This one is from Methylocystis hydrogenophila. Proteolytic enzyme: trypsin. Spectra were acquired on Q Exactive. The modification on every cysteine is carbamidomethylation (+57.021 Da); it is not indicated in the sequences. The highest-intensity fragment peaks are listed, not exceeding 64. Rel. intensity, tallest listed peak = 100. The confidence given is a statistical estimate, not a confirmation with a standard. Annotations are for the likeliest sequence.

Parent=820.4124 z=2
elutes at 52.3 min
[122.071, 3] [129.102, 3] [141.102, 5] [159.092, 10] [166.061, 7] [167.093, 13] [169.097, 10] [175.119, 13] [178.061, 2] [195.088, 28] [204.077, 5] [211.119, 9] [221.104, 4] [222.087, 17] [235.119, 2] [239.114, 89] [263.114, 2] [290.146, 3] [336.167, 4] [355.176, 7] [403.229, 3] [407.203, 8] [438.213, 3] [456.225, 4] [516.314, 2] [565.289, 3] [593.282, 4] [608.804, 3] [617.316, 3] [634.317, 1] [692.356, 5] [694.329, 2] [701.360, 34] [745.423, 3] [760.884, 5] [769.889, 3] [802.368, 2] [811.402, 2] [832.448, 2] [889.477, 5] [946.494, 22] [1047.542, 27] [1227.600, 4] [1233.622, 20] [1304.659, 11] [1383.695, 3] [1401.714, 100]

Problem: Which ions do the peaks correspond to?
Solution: 141.10 int PA-28 | 159.09 imm. W | 169.10 int PA | 175.12 y1 | 211.12 a2 | 221.10 b2-18 | 235.12 int HP | 239.11 b2 | 290.15 y2 | 336.17 b3 | 355.18 int PAW | 403.23 y3 | 407.20 b4 | 456.23 int PAWT | 516.31 y4 | 565.29 a5 | 593.28 b5 | 608.80 y11-17^2 | 617.32 y11^2 | 692.36 y13-18^2 | 694.33 b6 | 701.36 y13^2 | 745.42 y6 | 760.88 y14-18^2 | 769.89 y14^2 | 811.40 precursor-18^2 | 832.45 y7 | 889.48 y8 | 946.49 y9 | 1047.54 y10 | 1233.62 y11 | 1304.66 y12 | 1383.70 y13-18 | 1401.71 y13

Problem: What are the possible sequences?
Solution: THPAWTGGSTQLLDR
How sure: very high